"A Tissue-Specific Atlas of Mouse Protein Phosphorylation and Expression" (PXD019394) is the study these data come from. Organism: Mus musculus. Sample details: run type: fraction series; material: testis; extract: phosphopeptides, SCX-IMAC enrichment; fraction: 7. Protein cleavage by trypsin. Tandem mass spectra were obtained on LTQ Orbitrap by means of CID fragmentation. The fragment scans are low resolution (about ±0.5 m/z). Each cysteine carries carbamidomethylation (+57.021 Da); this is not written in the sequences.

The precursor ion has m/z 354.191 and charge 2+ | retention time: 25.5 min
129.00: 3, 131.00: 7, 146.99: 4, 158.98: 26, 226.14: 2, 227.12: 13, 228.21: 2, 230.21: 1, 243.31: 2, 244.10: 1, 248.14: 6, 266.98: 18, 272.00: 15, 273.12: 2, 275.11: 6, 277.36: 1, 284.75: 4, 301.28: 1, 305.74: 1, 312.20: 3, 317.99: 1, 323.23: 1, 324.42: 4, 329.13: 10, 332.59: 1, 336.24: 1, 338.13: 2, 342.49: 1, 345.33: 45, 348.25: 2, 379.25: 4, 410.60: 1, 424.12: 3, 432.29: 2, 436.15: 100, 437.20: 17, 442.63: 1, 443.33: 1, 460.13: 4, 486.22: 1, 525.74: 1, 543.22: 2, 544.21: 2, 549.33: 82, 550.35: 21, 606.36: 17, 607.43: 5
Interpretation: GTIMGTK
Probability correct: 75%
Could also be: GTIGMTK [10%]
Two adjacent residues could be the other way round.
Peak identities, taking the likeliest candidate:
129.00 y1-H2O
131.00 a2
146.99 y1
158.98 b2
248.14 y2
272.00 b3
275.11 y5²⁺
345.33 precursor-H2O²⁺
436.15 y4
437.20 y4 13C
460.13 b5
544.21 b6-NH3
549.33 y5
550.35 y5 13C